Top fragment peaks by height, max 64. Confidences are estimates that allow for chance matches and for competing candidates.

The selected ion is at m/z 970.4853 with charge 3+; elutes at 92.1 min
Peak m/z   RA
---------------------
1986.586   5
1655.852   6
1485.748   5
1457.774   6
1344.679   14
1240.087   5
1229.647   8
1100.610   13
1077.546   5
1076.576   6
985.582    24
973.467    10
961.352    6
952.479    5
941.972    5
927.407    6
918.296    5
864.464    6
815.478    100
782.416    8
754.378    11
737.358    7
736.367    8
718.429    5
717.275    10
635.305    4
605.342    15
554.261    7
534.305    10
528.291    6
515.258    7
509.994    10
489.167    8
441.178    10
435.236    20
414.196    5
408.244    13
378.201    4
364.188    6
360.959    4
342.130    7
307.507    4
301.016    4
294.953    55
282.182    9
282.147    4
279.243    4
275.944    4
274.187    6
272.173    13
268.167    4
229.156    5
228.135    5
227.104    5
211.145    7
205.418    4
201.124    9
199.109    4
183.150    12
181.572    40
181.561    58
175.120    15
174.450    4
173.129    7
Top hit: TVYYNLPLPEDM(ox)LDEDGLPLAVYPR, probability 0.99
PTMs: oxidation on M12; Chemical formula: C133H201N29O42S; Monoisotopic mass: 2908.4205 Da; Precursor error: +4.7 ppm; Cleavages seen: 16 of 24; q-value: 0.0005; From protein: Phospholipid-transporting ATPase DNF2 (DNF2, Q12675); Residues: 207-231; Species: Saccharomyces cerevisiae; Order taken from the database: T1-V2, Y4-L6, P7-L8, P9-M12, G17-L18
Annotation: 175.120 [y1]; 272.173 [y2]; 435.236 [y3]; 534.305 [y4]; 605.342 [y5]; 718.429 [y6]; 815.478 [y7]; 408.244 [y7^2]; 985.582 [y9]; 1100.610 [y10]; 1229.647 [y11]; 1344.679 [y12]; 1457.774 [y13]; 973.467 [y17^2]; 201.124 [b2]; 364.188 [b3]; 754.378 [b6]; 736.367 [b6-18]; 737.358 [b6-17]; 173.129 [a2]; 183.150 [int. LP-28]; 199.109 [int. PE-28]; 211.145 [int. LP]; 227.104 [int. PE]; 228.135 [int. NL]; 268.167 [int. GLP]; 282.182 [int. PLA]; 342.130 [int. PED]; 441.178 [int. YYN]; 489.167 [int. PEDM(ox)]; 554.261 [int. YYNL]; 717.275 [int. PEDM(ox)LD]

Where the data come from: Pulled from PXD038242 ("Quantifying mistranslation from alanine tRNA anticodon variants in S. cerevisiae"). The sample was sourced from Saccharomyces cerevisiae. Experimental condition: material: cells; medium: medium lacking leucine and uracil. Enzyme used for proteolysis: trypsin. Tandem mass spectra were obtained on Orbitrap Eclipse by means of HCD fragmentation.